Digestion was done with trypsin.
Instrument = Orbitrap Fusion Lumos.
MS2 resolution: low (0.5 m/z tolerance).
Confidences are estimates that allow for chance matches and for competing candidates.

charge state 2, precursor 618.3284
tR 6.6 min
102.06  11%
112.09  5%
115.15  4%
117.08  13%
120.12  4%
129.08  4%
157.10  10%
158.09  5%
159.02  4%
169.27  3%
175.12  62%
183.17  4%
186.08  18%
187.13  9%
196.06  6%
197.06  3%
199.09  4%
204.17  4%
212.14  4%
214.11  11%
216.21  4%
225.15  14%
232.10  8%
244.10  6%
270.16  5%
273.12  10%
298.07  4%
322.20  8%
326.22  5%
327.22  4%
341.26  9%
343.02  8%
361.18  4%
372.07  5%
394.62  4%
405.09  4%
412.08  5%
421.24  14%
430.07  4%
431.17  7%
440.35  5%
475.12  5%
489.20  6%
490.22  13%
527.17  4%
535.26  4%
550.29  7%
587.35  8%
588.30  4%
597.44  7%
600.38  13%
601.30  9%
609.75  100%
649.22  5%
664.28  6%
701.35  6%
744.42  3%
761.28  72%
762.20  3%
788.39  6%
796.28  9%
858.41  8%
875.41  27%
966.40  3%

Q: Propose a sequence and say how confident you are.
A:
1. RIGLFNSSADR [near certain, 99%]

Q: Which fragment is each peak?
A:
120.12: immonium F
129.08: a1
157.10: y1-H2O
175.12: y1
270.16: b2
273.12: y2-NH3
361.18: y3
431.17: y4-NH3
440.35: b4
535.26: y5
587.35: b5
609.75: p-H2O^2
649.22: y6
701.35: b6
788.39: b7
796.28: y7
858.41: b8-NH3
875.41: b8
966.40: y9

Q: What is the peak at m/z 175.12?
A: The m/z 175.12 peak is y1, meaning the last residue (R), charge 1+.

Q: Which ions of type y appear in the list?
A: y1, y3, y5, y6, y7 and y9.